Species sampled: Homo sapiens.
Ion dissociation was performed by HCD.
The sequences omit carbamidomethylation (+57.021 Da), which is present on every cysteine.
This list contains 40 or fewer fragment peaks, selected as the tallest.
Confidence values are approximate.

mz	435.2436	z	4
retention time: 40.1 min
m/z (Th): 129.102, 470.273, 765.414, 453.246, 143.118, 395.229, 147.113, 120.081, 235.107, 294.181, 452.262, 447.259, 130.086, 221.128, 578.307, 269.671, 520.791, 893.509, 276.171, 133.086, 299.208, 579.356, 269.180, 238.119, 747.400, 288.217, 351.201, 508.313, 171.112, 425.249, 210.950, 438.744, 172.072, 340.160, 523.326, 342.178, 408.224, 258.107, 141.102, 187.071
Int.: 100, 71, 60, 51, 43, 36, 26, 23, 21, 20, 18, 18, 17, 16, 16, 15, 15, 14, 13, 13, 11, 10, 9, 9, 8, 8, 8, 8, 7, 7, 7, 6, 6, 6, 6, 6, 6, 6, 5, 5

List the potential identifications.
KGINGIDFKGEAITFK (confidence 0.99)

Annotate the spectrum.
129.10 y1-H2O, 470.27 b5, 765.41 y7, 453.25 b5-NH3, 143.12 internal GI-CO, 395.23 y3, 147.11 y1, 120.08 immonium F, 294.18 y2, 452.26 b5-H2O, 447.26 y8^2+, 130.09 y1-NH3, 578.31 y10^2+, 520.79 y9^2+, 893.51 y8, 276.17 y2-H2O, 299.21 b3, 579.36 y5, 747.40 y7-H2O, 508.31 y4, 171.11 internal GI, 438.74 y8-NH3^2+, 172.07 internal NG, 342.18 internal GING, 258.11 internal GEA, 141.10 b3-H2O^2+, 187.07 internal GE

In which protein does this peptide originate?
Ceramide transfer protein (CERT1, Q9Y5P4), residues 234 to 249.

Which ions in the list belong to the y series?
y1, y2, y3, y4, y5, y7, y8, y9 and y10.

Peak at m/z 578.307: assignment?
m/z 578.307 is assigned as y10^2+, that is, the last 10 residues (DFKGEAITFK), charge 2+.

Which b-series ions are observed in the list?
b3 and b5.